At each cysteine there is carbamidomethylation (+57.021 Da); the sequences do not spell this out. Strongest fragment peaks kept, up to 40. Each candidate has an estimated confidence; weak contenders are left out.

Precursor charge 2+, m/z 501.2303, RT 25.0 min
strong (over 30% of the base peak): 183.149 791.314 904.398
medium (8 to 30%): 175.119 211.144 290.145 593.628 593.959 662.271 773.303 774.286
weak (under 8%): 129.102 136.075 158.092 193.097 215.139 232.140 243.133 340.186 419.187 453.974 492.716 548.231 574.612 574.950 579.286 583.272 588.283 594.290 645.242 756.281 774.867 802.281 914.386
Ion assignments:
| m/z | ion |
|---|---|
| 791.314 | y6 |
| 183.149 | a2 |
| 904.398 | y7 |
| 662.271 | y5 |
| 211.144 | b2 |
| 175.119 | y1 |
| 773.303 | y6-18 |
| 290.145 | y2 |
| 774.286 | y6-17 |
| 340.186 | b3 |
| 548.231 | y4 |
| 419.187 | y3 |
| 492.716 | parent-17^2 |
| 645.242 | y5-17 |
| 583.272 | b5 |
| 158.092 | y1-17 |
| 215.139 | internal-IE-28 |
| 243.133 | internal-IE |
Leading candidate: PIENEEDR
Conf.: 99%
Not ruled out: n/a
PTMs: none; Monoisotopic mass: 1000.4462 Da; Intensity explained: 85%; Observed mass: 1000.446 Da; Residues whose order the peaks leave open: none

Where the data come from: The biological material was derived from Homo sapiens. Peptides were fragmented with HCD.